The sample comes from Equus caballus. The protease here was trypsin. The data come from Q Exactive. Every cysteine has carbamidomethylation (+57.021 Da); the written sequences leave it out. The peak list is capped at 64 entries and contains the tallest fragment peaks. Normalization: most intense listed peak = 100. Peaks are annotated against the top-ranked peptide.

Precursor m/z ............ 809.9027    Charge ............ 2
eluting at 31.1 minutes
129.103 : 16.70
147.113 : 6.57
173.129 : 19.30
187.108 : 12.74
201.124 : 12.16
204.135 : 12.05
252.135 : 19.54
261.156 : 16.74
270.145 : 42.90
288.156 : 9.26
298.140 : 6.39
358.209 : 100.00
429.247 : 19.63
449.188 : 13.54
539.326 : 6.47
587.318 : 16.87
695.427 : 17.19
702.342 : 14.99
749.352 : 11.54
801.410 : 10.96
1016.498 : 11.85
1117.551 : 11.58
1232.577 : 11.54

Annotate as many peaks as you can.
y1-H2O+ at 129.10 | y1+ at 147.11 | internal TV-CO at 173.13 | b2+ at 187.11 | internal TV at 201.12 | y2+ at 204.14 | y3+ at 261.16 | b3-H2O+ at 270.15 | b3+ at 288.16 | y4+ at 358.21 | y5+ at 429.25 | y7+ at 587.32 | y8+ at 702.34 | y9+ at 801.41 | y11+ at 1016.50 | y12+ at 1117.55 | y13+ at 1232.58

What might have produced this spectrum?
VSTVDTSQVDGTAPGGK (0.99)

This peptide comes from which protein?
Protein 4.1 (EPB41L1, A0A3Q2HZN8), residues 1468 to 1484.

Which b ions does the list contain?
b2 and b3.